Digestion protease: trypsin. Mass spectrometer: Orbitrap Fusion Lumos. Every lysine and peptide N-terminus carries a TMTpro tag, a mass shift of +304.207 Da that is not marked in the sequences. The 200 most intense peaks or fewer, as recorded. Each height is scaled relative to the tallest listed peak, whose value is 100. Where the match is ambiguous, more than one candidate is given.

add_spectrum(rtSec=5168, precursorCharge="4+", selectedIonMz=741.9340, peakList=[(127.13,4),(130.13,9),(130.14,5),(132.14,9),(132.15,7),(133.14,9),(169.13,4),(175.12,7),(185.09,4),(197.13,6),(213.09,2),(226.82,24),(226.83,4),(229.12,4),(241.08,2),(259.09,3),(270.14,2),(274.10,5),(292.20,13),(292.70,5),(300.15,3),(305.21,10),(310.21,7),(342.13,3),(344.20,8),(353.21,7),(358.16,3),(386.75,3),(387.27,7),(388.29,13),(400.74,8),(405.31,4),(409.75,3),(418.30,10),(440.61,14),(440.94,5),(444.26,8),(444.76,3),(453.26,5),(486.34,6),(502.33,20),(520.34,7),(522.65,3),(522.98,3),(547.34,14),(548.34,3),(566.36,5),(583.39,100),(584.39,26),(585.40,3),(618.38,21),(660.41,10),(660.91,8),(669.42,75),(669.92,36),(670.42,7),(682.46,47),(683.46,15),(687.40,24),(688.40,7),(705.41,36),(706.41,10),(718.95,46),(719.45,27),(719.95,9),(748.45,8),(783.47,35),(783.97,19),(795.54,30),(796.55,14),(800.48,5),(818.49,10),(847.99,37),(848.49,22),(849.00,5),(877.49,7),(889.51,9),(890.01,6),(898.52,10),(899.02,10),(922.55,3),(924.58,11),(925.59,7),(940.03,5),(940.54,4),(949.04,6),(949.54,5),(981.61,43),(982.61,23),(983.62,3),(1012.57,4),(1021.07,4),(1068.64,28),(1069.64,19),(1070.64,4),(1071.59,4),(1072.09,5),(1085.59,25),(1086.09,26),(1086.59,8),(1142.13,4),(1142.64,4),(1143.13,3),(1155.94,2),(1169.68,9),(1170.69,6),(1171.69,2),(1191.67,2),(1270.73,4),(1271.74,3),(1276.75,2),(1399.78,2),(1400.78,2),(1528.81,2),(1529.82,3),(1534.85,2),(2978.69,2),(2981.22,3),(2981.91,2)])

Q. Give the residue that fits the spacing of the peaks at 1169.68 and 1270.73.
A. A gap of 101.05 fits threonine (T), residue mass 101.05.

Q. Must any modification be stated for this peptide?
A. No modification to report.

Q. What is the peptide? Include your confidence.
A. IEASISKVEETTSGEIVPVIVR
Assignment confidence: confident

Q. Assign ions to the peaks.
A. y1 = 175.12 | y3 = 387.27 | y4 = 486.34 | y5 = 583.39 | y5^2 = 292.20 | y6 = 682.46 | y7 = 795.54 | y8 = 924.58 | y9 = 981.61 | y10 = 1068.64 | y11 = 1169.68 | y12 = 1270.73 | y13 = 1399.78 | y14 = 1528.81 | y16^3 = 687.40 | b1 = 418.30 | b2 = 547.34 | b3 = 618.38 | b4 = 705.41 | b5 = 818.49 | b7^2 = 669.42 | b8^2 = 718.95 | b9^2 = 783.47 | b10^2 = 847.99 | b11^2 = 898.52 | b12^2 = 949.04 | b14^2 = 1021.07 | b15^2 = 1085.59 | b16^2 = 1142.13 | b17^2 = 1191.67 | y5-NH3 = 566.36 | b5-H2O = 800.48 | b7-H2O^2 = 660.41 | b11-H2O^2 = 889.51 | b12-H2O^2 = 940.03 | int(VP-CO) = 169.13 | int(VP) = 197.13 | int(VE) = 229.12 | int(EE-H2O) = 241.08 | int(EE) = 259.09 | int(SGE) = 274.10 | int(GEI) = 300.15 | int(IVP) = 310.21 | int(VEE) = 358.16 | int(SK-H2O) = 502.33 | int(SK) = 520.34 | int(SKVE) = 748.45 | tag ion = 305.21 | reporter ion = 127.13 | reporter ion = 130.13 | reporter ion = 130.14 | reporter ion = 132.14 | reporter ion = 132.15 | reporter ion = 133.14 | y5^2 isotope = 292.70 | b2 isotope = 548.34 | y5 isotope = 584.39 | y5 2nd isotope = 585.40 | b7-H2O^2 isotope = 660.91 | b7^2 isotope = 669.92 | b7^2 2nd isotope = 670.42 | y6 isotope = 683.46 | b4 isotope = 706.41 | b8^2 isotope = 719.45 | b8^2 2nd isotope = 719.95 | b9^2 isotope = 783.97 | y7 isotope = 796.55 | b10^2 isotope = 848.49 | b10^2 2nd isotope = 849.00 | b11-H2O^2 isotope = 890.01 | b11^2 isotope = 899.02 | y8 isotope = 925.59 | b12^2 isotope = 949.54 | y9 isotope = 982.61 | y9 2nd isotope = 983.62 | y10 isotope = 1069.64 | y10 2nd isotope = 1070.64 | b15^2 isotope = 1086.09 | b15^2 2nd isotope = 1086.59 | b16^2 isotope = 1142.64 | b16^2 2nd isotope = 1143.13 | y11 isotope = 1170.69 | y11 2nd isotope = 1171.69 | y12 isotope = 1271.74 | y13 isotope = 1400.78 | y14 isotope = 1529.82

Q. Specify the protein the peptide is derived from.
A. TPM domain-containing protein (Bd1209, Q6MNN5), residues 16 to 37.

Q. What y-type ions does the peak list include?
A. y1, y3, y4, y5, y6, y7, y8, y9, y10, y11, y12, y13, y14 and y16.